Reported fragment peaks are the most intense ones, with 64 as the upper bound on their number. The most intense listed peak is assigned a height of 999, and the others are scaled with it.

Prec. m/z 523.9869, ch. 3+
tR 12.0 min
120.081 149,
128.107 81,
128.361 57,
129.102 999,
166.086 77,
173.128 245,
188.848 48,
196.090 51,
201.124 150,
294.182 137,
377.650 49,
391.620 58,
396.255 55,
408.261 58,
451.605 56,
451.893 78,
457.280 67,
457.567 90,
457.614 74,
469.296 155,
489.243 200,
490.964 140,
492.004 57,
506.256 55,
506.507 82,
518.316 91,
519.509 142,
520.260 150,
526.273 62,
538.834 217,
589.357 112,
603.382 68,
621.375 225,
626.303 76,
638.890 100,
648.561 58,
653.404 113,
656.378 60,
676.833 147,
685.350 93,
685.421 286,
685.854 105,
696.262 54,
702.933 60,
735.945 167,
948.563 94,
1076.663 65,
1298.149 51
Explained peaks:
| m/z | ion |
|---|---|
| 166.086 | y(1)+ |
| 294.182 | y(2)+ |
| 656.378 | y(5)+ |
| 621.375 | y(11)++ |
| 685.421 | y(12)++ |
| 457.280 | y(12)+++ |
| 735.945 | y(13)++ |
| 490.964 | y(13)+++ |
| 201.124 | b(2)+ |
| 638.890 | b(12)++ |
| 702.933 | b(13)++ |
| 173.128 | a(2)+ |
| 518.316 | prec-NH3+++ |
| 120.081 | immonium F |
| 457.614 | y(12)+++ isotope |
Best hit: VTKGKGSKKSFKKF, fairly high
Mods: none
Formula: C73H124N20O18
Calculated monoisotopic mass: 1568.9402 Da
Mass error: -0.9 ppm
Matched intensity: 35%
Bond coverage: 6 of 13
From protein: Small ribosomal subunit protein uS17 (LOC113499276, A0A7E5W4F0)
Position in protein: 143-156
Organism: Trichoplusia ni
Precursor neutral mass: 1568.939 Da
Order not fixed by the main ion series: G4-K9, S10-K12

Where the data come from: The sample analysed here came from Trichoplusia ni. Recorded for this sample: strain: High Five cells; material: purified recombinant human UBR4/KCMF1/CALM1 complex with copurified insect proteins; extract: HisTrap affinity and size-exclusion purification. Proteins were proteolysed with Asp-N. The instrument in this experiment was Orbitrap Exploris 480; ions were fragmented by HCD.